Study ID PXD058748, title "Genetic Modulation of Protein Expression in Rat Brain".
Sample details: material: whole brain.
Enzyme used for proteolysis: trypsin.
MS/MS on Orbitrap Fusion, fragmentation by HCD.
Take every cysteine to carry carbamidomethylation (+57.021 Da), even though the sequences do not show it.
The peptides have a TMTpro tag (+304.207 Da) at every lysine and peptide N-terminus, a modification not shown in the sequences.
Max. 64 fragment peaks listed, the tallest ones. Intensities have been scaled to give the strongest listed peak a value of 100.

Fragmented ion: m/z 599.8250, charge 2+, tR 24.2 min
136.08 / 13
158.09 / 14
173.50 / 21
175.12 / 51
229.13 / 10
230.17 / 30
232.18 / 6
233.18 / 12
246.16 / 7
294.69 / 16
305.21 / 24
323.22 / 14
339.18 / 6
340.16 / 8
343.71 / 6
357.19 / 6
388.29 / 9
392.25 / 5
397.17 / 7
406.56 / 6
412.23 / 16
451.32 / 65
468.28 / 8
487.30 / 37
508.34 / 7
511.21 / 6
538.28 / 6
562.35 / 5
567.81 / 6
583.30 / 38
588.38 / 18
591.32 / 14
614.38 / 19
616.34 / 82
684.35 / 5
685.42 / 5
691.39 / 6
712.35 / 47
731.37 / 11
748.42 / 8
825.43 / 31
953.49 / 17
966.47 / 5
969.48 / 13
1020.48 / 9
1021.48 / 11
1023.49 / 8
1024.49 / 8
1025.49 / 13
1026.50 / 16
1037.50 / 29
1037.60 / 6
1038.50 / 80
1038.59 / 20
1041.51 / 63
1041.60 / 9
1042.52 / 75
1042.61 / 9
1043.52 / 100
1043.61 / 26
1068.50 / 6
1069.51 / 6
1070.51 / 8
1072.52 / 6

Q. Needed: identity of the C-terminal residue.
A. R (arginine).

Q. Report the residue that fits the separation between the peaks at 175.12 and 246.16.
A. The distance between the peaks is 71.04, which fits the residue mass of alanine (A), 71.04.

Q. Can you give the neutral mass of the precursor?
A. The calculation (m/z − 1.00728) × 2 returns 1197.635 Da.

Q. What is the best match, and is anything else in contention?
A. YDELQAR (very high)

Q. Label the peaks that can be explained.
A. imm(Y) = 136.08, y(1)-NH3 = 158.09, y(1) = 175.12, y(2)-NH3 = 229.13, y(2) = 246.16, cleaved tag = 305.21, y(3)-NH3 = 357.19, b(1) = 468.28, y(4) = 487.30, b(2) = 583.30, y(5) = 616.34, a(3) = 684.35, b(3) = 712.35, y(6) = 731.37, b(4) = 825.43, b(5) = 953.49

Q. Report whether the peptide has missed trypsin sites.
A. There are none.

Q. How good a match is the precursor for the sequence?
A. Using the theoretical m/z of 599.8230, one obtains an error of +3.3 ppm.